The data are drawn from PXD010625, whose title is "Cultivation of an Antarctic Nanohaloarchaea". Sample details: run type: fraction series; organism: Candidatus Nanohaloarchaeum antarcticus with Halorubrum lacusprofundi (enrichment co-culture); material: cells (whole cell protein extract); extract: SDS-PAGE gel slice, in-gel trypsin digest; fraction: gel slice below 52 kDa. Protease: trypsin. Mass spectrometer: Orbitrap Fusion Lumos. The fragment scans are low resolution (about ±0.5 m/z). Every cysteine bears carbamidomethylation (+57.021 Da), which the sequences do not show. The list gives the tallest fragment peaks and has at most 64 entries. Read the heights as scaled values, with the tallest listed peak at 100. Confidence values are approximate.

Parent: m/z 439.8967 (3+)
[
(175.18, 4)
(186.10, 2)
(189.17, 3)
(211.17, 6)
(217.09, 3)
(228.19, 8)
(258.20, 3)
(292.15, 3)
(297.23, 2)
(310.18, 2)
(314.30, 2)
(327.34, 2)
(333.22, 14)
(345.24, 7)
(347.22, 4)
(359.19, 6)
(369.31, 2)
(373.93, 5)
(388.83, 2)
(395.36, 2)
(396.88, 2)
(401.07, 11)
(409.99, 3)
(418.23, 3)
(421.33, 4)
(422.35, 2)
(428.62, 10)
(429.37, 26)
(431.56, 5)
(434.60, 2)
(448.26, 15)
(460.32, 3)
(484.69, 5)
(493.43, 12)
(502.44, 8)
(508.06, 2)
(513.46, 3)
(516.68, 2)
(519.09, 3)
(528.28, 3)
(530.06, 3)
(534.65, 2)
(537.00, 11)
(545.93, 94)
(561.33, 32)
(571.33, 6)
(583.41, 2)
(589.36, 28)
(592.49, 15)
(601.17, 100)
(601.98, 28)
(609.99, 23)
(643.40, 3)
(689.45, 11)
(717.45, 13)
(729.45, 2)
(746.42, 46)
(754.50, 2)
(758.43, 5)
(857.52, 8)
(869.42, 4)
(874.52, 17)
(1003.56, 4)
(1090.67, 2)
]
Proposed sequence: VQSEQGKLDSAR (prob. 0.99)
Molecular formula: C53H92N18O21; Calculated mass: 1316.6684 Da; Matched intensity: 49%; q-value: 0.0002; Neutral mass: 1316.668 Da; Order not fixed by the main ion series: S10-A11
Ion assignments:
175.18: y1
211.17: b2-NH3
228.19: b2
333.22: y3
345.24: y6++
373.93: y7++
448.26: y4
493.43: b9++ or y9-H2O++
502.44: y9++
537.00: b10++ or y10-H2O++
545.93: y10++
561.33: y5
609.99: y11++
689.45: y6
746.42: y7
857.52: y8-NH3
874.52: y8
1003.56: y9
1090.67: y10